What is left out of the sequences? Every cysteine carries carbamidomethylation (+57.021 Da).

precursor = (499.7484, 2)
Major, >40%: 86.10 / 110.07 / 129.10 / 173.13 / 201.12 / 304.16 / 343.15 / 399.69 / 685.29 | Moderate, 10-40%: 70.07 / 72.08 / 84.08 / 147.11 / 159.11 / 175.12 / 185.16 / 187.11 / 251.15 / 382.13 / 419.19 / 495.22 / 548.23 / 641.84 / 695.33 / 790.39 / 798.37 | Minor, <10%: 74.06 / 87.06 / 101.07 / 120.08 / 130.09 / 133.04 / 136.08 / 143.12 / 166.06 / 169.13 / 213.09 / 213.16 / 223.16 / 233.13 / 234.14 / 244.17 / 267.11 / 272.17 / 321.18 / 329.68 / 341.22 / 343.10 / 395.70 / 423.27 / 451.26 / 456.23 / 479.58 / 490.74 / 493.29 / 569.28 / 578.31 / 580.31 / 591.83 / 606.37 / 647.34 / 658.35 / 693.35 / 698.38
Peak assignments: y_1 175.12 | y_2 304.16 | y_3 419.19 | y_4 548.23 | y_5 685.29 | y_5^2+ 343.15 | y_6 798.37 | y_6^2+ 399.69 | y_7^2+ 456.23 | b_2 201.12 | b_4 451.26 | b_5 580.31 | b_6 695.33 | a_2 173.13 | p-H2O^2+ 490.74 | int IH-CO 223.16 | int IH 251.15 | int HE 267.11 | int HED 382.13 | int IHED 495.22 | immonium L/I 86.10 | immonium H 110.07
Likeliest peptide: SIIHEDER, firm, 99%
PTMs: none
Share of listed intensity explained: 65%
Backbone bonds with an ion: 7 of 7
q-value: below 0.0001
Protein: COP9 signalosome complex subunit 4 (A0A7M7G989)
Residues whose order the peaks leave open: none

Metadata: This one is from Nasonia vitripennis. Protein digestion was performed with trypsin. Spectrometer: Q Exactive HF.